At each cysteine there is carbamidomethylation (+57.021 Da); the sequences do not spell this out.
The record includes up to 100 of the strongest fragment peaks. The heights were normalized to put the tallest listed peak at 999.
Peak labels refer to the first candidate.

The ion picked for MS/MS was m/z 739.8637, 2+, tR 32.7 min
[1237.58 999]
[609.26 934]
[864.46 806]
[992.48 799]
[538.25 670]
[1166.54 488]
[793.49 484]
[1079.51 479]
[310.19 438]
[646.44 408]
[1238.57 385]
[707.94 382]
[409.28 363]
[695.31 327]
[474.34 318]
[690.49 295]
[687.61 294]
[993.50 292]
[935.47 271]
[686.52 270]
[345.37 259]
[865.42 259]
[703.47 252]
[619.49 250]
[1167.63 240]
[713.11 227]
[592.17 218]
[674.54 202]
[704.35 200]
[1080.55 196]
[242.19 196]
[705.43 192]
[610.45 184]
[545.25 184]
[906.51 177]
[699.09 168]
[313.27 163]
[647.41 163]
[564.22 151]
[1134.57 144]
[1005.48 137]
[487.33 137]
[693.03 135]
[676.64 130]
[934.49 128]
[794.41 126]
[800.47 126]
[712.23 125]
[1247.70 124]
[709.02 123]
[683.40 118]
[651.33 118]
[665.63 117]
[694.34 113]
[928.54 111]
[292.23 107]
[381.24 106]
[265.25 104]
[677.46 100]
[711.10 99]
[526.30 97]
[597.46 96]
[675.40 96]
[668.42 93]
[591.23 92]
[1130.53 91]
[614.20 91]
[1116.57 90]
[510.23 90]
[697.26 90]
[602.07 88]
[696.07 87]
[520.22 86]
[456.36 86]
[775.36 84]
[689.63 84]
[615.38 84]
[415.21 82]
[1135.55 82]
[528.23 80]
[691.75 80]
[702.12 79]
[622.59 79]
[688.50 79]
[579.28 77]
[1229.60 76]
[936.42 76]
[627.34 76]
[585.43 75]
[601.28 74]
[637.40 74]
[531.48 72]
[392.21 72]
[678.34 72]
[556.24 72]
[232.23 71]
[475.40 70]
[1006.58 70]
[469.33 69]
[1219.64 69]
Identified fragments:
ion	m/z
y2	232.23
b2	242.19
b3	313.27
y3	345.37
b5-H2O	469.33
y4	474.34
y4 13C	475.40
b5	487.33
b6-H2O	526.30
y11-H2O^2+	531.48
y5	545.25
y13^2+	619.49
y6	646.44
y6 13C	647.41
b8-H2O	668.42
y14^2+	683.40
b8	686.52
y7-H2O	775.36
y7	793.49
y7 13C	794.41
y8	864.46
y8 13C	865.42
a10	906.51
b10	934.49
y9	935.47
y9 13C	936.42
y10	992.48
y10 13C	993.50
b11	1005.48
b11 13C	1006.58
y11	1079.51
y11 13C	1080.55
b12-H2O	1116.57
b12	1134.57
b12 13C	1135.55
y12	1166.54
y12 13C	1167.63
b13-H2O	1229.60
y13	1237.58
y13 13C	1238.57
b13	1247.70
Leading candidate: LQASSGAAM(ox)TAELGR
Match probability: 99%
Other candidates: n/a
PTMs: oxidation on M9 | Monoisotopic mass: 1477.7195 Da | Backbone bonds with an ion: 13 of 14 | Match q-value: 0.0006 | Source protein: Choline / betaine / carnitine ABC transporter-substrate binding protein BetX (betX, Q88M34) | Position in protein: 169-183 | Order not shown by the fragments: G14-R15

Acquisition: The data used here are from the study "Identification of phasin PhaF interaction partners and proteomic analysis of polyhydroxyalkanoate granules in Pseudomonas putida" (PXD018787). Taxon: Pseudomonas putida KT2440. Recorded for this sample: strain: KT2440; material: PHA granules; medium: M63 nitrogen-limited minimal medium with 15 mM sodium octanoate; time: 24 hours; extract: sucrose gradient granule isolation. Protein digestion was performed with trypsin. Instrument and fragmentation method: LTQ Orbitrap Velos, CID. MS2 resolution: low (0.5 m/z tolerance).